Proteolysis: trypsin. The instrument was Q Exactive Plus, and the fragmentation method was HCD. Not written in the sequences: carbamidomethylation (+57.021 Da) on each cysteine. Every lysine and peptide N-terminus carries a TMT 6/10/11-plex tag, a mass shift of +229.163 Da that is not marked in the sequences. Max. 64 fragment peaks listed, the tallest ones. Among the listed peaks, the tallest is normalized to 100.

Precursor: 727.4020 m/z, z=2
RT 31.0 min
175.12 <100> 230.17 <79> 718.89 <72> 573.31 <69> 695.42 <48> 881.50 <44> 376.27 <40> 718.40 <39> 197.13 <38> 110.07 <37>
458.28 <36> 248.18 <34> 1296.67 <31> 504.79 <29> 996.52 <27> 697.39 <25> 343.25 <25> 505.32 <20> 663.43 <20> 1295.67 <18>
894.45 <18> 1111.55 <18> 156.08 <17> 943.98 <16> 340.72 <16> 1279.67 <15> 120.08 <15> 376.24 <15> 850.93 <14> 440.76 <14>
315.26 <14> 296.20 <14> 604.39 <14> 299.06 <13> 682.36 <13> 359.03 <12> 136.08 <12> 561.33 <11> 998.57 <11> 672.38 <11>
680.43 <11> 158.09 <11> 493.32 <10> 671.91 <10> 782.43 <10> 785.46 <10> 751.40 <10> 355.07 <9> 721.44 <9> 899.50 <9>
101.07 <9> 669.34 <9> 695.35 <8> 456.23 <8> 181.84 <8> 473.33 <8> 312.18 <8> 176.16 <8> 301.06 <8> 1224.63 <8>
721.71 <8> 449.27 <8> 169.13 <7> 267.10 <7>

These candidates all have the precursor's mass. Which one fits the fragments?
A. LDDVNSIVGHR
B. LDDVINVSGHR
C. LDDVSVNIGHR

Pick B, LDDVINVSGHR. Counting the matched b and y ions gives 11 for A, 16 for B and 11 for C.

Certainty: almost certain
Ions assigned: y1 = 175.12, cleaved tag = 230.17, prec-NH3^2 = 718.89, b3 = 573.31, y8 = 881.50, prec-H2O^2 = 718.40, imm(H) = 110.07, b2 = 458.28, y9 = 996.52, b1 = 343.25, y10 = 1111.55, b10 = 1279.67, a1 = 315.26, b7 = 998.57, b4 = 672.38, y1-NH3 = 158.09, y7 = 782.43, b5 = 785.46, b6 = 899.50, y6 = 669.34, y4 = 456.23, y2 = 312.18